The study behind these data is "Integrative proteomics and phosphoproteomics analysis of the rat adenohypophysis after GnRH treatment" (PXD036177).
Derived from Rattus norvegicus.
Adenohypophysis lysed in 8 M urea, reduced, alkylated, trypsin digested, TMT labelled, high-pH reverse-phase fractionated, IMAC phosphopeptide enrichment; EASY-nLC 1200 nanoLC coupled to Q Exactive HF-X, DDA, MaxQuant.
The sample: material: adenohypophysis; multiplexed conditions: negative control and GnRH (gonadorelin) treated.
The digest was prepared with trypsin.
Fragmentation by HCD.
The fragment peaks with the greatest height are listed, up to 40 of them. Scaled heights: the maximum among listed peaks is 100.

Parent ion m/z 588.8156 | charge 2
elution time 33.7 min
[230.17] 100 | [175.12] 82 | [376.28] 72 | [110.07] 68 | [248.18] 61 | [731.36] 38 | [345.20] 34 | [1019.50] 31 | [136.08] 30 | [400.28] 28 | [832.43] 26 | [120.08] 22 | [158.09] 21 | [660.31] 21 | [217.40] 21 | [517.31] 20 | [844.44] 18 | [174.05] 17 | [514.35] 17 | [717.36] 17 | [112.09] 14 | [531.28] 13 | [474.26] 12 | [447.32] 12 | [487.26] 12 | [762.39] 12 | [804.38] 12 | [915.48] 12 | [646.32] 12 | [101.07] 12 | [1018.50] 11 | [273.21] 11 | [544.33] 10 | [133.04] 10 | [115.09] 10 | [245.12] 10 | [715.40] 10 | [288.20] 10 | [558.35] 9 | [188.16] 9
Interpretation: (tmt)-DWEAIASR
Match probability: 99%
Chemical formula: C49[13C]4H82N13[15N]O16; Explained intensity: 41%; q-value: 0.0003; Measured neutral mass: 1175.617 Da
What each peak is:
mz,ion
112.09,immonium R-NH3
158.09,y1-NH3
175.12,y1
230.17,cleaved tag
245.12,y2-NH3
345.20,b1
517.31,y5
660.31,b3
731.36,b4
832.43,y7
844.44,b5
915.48,b6